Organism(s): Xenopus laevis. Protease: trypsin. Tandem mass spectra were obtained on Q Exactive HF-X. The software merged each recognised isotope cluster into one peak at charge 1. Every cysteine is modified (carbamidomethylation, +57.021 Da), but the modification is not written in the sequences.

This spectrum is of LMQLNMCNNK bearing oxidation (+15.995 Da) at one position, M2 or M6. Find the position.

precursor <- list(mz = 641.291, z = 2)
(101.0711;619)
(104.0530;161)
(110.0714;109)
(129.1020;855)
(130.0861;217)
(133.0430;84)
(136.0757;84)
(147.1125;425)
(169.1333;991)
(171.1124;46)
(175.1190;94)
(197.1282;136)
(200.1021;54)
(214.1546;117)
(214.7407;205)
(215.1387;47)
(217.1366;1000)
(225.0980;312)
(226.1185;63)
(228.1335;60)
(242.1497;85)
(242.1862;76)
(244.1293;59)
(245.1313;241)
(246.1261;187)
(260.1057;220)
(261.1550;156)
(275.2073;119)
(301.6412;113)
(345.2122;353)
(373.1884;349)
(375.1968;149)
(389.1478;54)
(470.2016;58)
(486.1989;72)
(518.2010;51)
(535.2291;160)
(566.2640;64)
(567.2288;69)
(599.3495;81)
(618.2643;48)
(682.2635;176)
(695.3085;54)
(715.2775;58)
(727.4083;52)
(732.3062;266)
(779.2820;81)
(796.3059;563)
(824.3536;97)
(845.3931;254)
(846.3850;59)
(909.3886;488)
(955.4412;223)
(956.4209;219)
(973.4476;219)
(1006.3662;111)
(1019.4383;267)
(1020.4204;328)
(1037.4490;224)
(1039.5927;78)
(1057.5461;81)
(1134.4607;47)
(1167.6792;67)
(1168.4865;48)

Modification at M6 explains b3+ at 373.1884, y6+ at 796.3059 and y7+ at 909.3886; modification at M2 does not. Position of the modification: M6. Written out: LMQLNM(+15.99)CNNK.

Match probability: 0.99
Assigned peaks: 101.0711 imm(Q) | 104.0530 imm(M) | 129.1020 y1-H2O+ | 130.0861 y1-NH3+ | 133.0430 imm(C(cam)) | 147.1125 y1+ | 217.1366 a2+ | 244.1293 y2-NH3+ | 245.1313 b2+ | 261.1550 y2+ | 373.1884 b3+ | 375.1968 y3+ | 518.2010 y4-NH3+ | 535.2291 y4+ | 618.2643 y5-CH4SO+ | 682.2635 y5+ | 732.3062 y6-CH4SO+ | 779.2820 y6-NH3+ | 796.3059 y6+ | 845.3931 y7-CH4SO+ | 909.3886 y7+ | 973.4476 y8-CH4SO+ | 1020.4204 y8-NH3+ | 1037.4490 y8+ | 1168.4865 y9+